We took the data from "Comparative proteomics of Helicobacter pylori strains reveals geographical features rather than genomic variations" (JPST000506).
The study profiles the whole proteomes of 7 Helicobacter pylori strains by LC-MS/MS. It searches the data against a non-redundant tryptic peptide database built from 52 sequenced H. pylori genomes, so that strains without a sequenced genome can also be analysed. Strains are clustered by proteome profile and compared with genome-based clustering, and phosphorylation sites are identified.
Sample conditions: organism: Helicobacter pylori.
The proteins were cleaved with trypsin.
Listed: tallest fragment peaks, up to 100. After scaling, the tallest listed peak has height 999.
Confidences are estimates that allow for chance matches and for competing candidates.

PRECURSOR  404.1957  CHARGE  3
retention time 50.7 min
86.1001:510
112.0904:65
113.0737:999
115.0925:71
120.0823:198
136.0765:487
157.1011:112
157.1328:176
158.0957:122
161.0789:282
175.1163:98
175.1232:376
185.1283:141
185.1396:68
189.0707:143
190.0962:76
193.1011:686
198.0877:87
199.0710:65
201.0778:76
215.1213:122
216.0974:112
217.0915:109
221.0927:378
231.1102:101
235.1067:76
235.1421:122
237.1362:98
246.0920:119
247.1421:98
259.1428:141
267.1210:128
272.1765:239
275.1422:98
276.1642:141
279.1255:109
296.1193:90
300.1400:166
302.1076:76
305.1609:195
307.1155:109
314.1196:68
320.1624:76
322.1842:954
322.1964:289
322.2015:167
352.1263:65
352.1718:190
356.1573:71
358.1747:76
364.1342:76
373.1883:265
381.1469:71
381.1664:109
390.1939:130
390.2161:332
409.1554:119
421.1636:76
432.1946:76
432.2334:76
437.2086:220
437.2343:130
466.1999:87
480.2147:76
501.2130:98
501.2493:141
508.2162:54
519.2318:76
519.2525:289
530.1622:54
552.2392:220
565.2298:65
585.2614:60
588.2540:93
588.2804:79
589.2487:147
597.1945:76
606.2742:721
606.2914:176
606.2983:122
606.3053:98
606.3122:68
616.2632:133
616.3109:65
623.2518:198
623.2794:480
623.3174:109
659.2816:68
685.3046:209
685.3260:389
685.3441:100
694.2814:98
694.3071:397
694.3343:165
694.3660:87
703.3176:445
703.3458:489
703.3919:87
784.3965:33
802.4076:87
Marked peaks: {"y1 +R": 175.1163, "y2 +T": 276.1642, "y3 +N": 390.2161, "y4 +E": 519.2525, "y5 +S": 606.2914, "y6 +P": 703.3458, "y6(2+)": 352.1718, "y7 +V": 802.4076, "b2 +GM": 189.0707, "b3 +G": 246.0920, "b4 +Y": 409.1554, "b5 +V": 508.2162, "y2-NH3": 259.1428, "y3-NH3": 373.1883, "y4-H2O": 501.2493, "y5-H2O": 588.2804, "y5-NH3": 589.2487, "y6-H2O": 685.3260, "y7-H2O": 784.3965, "internal GYV": 320.1624, "imm. Y": 136.0765}
Possible peptides:
* GMGYVPSENTR - 0.90
Explained intensity: 23%
Bond coverage: 9 of 10
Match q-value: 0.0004
From protein: DNA-directed RNA polymerase subunit alpha (rpoA, P56001)
Location: 156-166
Order not fixed by the main ion series: G1-M2